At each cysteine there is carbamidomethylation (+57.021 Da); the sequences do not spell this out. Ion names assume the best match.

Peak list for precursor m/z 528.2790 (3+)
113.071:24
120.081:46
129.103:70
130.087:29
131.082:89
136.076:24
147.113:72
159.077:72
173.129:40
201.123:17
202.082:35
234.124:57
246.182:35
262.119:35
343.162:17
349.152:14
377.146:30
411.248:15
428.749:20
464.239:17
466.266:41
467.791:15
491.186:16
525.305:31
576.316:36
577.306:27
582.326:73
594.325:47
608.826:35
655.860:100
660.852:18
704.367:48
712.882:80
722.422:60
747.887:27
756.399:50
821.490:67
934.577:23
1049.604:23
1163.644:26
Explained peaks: 147.113 = y1+, 246.182 = y2+, 466.266 = y4+, 594.325 = y5+, 722.422 = y6+, 821.490 = y7+, 411.248 = y7++, 934.577 = y8+, 467.791 = y8++, 1049.604 = y9+, 525.305 = y9++, 1163.644 = y10+, 582.326 = y10++, 655.860 = y11++, 712.882 = y12++, 756.399 = y13++, 159.077 = b2+, 129.103 = y1-H2O+, 130.087 = y1-NH3+, 704.367 = y12-NH3++, 747.887 = y13-NH3++, 131.082 = a2+, 202.082 = int(SN), 234.124 = int(NF-CO), 262.119 = int(NF), 343.162 = int(NDI), 349.152 = int(SNF), 377.146 = int(FND), 491.186 = int(NFND), 120.081 = immonium F, 136.076 = immonium Y
Candidate peptides:
* ASNFNDIVKQGYVK [high]
Theoretical neutral mass: 1581.8151 Da | Matched intensity: 85% | Cleavages seen: 12 of 13 | Order taken from the database: G11-Y12

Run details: Sample conditions: run type: standard. The data were collected using HCD fragmentation. The peptides are synthetic standards.